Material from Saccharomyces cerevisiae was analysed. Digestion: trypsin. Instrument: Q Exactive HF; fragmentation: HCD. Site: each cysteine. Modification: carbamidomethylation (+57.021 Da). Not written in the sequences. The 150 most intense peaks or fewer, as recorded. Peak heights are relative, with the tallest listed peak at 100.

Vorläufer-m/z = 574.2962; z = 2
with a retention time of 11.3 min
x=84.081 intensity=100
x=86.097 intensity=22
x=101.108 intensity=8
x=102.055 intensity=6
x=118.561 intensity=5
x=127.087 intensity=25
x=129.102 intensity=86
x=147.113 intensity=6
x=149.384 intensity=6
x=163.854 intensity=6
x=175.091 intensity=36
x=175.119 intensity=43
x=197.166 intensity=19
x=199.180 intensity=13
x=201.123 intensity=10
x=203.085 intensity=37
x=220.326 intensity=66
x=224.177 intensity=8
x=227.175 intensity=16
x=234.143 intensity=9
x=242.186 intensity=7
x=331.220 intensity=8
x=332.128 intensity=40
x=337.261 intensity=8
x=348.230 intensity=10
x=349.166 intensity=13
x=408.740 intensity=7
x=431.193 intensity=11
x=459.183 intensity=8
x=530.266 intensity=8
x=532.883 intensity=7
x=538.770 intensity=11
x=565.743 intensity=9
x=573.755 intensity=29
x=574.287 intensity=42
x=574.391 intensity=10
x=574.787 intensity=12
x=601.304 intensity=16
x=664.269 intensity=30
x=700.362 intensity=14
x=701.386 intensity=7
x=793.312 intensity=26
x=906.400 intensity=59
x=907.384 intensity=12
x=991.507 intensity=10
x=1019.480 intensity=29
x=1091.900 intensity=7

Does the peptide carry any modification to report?
No modification to report.

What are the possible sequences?
AMEVVASERR (confidence 99%)

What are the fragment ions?
175.119 [y1], 331.220 [y2], 408.740 [y7++], 538.770 [y9++], 203.085 [b2], 332.128 [b3], 431.193 [b4], 530.266 [b5], 601.304 [b6], 700.362 [y6-NH3], 175.091 [a2], 102.055 [immonium E]

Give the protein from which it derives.
Sphingolipid long chain base-responsive protein LSP1 (LSP1, Q12230), residues 71 to 80.

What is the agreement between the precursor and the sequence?
The theoretical value, m/z 574.2980, yields a relative error of -3.2 ppm.

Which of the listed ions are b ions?
b2, b3, b4, b5 and b6.

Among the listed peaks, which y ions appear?
y1, y2, y7 and y9.